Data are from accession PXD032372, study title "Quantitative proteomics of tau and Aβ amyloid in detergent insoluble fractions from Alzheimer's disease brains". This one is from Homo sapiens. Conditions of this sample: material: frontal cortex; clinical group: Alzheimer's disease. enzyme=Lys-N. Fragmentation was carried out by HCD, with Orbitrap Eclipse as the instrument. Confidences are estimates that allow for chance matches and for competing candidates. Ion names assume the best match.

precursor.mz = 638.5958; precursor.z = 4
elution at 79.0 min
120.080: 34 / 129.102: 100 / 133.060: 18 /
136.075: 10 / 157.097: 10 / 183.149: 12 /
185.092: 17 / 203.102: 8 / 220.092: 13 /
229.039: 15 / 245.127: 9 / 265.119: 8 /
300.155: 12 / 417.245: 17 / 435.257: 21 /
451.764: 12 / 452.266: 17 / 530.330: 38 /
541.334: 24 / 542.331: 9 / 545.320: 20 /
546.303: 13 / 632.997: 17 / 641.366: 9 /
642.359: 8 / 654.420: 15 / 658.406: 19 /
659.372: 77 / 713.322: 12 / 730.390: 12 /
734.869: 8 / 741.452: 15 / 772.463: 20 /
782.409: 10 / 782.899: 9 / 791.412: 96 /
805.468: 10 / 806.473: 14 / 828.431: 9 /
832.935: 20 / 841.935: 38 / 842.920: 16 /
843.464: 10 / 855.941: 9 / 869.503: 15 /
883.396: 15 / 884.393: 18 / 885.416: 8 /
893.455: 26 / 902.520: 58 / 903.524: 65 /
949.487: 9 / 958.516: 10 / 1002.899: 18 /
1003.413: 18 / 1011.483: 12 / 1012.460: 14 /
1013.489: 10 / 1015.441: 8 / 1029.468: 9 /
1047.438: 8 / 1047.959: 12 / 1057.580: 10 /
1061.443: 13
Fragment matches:
y3 417.245
y4 530.330
y5 659.372
y6 772.463
y7 869.503
y7^2 435.257
y14^2 791.412
y17^2 949.487
b5 541.334
b6 654.420
b7 741.452
b16^2 841.935
y5-H2O 641.366
y14-H2O^2 782.409
y14-NH3^2 782.899
b16-H2O^2 832.935
internal ADL 300.155
Top candidate: KADLLLSTQPGREEGSPLELERL
Assignment confidence: 90%
Modified residues: none; Molecular formula: C110H187N31O38; Mass error: -4.4 ppm; Matched intensity: 36%; Bond coverage: 9 of 22; Organism: Homo sapiens; Observed mass: 2550.354 Da; Stretches of unproven order: K1-L5, T8-Q9, P10-S16, E21-L23
Probable co-eluting peptide: KSNYNFEKPFLWLAR/3 at m/z 638.34, with y4 545.320, y5 658.406, y6 805.468, b7 883.396, y7 902.520, b8 1011.483